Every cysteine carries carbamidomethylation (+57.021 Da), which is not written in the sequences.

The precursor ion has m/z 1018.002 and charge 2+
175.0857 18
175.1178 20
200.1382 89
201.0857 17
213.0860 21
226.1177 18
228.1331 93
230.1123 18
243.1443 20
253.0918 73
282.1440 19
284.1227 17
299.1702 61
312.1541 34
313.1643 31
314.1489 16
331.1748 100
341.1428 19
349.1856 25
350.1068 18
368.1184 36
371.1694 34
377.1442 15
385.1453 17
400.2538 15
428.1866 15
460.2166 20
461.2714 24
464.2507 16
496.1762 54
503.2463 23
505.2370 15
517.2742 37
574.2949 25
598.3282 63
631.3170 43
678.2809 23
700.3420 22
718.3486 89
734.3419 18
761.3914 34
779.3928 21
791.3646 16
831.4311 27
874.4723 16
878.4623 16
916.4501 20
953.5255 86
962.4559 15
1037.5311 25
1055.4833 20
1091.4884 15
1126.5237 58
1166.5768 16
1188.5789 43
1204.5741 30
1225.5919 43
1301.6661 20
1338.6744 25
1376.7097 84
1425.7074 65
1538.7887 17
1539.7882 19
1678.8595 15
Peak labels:
y2 +W(ox)K: 349.1856
y4 +PA: 517.2742
y5 +G: 574.2949
y6 +G: 631.3170
y7 +S: 718.3486
y8 +I: 831.4311
y11 +DEL: 1188.5789
y12 +I: 1301.6661
b2 +KN: 243.1443
b4 +DF: 505.2370
b6 +TQ: 734.3419
b8 +ID: 962.4559
b9 +E: 1091.4884
b10 +L: 1204.5741
y2-H2O: 331.1748
y7-H2O: 700.3420
y9-NH3++: 464.2507
b2-NH3: 226.1177
b3-NH3: 341.1428
internal PAW(ox): 371.1694
internal NDF: 377.1442
Possible identities:
1. KNDFTQIDELISGGPAW(ox)K 75%

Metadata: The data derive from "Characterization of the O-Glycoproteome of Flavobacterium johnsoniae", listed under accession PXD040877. Organism: Flavobacterium johnsoniae UW101. The protease used was trypsin. The mass spectrometer was Orbitrap Fusion Lumos.